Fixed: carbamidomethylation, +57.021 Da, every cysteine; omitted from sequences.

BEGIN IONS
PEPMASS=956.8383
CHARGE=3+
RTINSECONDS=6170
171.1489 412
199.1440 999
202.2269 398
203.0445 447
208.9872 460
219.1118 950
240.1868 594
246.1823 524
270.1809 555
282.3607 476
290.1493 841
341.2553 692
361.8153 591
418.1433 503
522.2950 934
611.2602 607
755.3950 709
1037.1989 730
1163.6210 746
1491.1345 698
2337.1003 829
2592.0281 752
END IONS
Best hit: VVAVYDLGGGTFDISVLEIQNGVFEVK
Posterior probability: 60%
What each peak is: 171.1489 (a2), 199.1440 (b2), 246.1823 (y2), 270.1809 (b3), 522.2950 (y4)

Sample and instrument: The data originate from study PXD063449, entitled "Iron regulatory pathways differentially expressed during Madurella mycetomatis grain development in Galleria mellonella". The sample originates from Madurella mycetomatis. Conditions of this sample: strain: MM55; material: mycelia; treatment: iron limitation; time: 7 days; medium: iron-deplete yeast nitrogen base with glucose and glutamine, pH 6.5; extract: SDS lysate, FASP tryptic digest. Peptides were produced with trypsin as the protease. Instrument = Q Exactive; fragmentation = HCD.